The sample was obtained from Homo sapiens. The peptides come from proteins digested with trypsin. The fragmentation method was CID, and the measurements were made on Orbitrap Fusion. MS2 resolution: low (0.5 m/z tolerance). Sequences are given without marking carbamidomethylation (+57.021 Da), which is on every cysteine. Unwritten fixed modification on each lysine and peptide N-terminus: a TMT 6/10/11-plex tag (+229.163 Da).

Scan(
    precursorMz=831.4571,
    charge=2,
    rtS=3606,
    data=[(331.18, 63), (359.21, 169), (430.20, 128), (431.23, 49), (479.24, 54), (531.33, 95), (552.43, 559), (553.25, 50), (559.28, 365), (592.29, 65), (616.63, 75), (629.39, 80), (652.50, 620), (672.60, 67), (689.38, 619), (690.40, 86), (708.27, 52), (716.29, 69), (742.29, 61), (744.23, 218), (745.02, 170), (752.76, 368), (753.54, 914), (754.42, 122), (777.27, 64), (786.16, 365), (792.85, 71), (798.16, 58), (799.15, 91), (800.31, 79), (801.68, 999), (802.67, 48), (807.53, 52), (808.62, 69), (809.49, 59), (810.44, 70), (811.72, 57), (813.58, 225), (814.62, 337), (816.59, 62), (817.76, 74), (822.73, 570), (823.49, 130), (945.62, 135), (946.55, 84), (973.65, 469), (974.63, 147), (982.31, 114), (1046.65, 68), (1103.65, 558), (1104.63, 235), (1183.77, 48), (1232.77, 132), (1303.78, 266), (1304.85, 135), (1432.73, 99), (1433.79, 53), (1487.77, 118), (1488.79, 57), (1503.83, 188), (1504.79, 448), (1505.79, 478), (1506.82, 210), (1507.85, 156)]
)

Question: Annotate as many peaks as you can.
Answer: 331.18: a1; 359.21: b1; 430.20: b2; 431.23: b2 isotope; 479.24: y4; 531.33: a3; 552.43: y8^2+; 559.28: b3; 592.29: y5; 652.50: y10^2+; 689.38: y6; 690.40: y6 isotope; 822.73: parent-H2O^2+; 945.62: a5; 973.65: b5; 974.63: b5 isotope; 1046.65: y7; 1103.65: y8; 1104.63: y8 isotope; 1183.77: b7; 1232.77: y9; 1303.78: y10; 1304.85: y10 isotope; 1487.77: b10; 1488.79: b10 isotope

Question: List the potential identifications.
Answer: EAEGKPLCSGR
Confidence: high
Lower-ranked matches: none found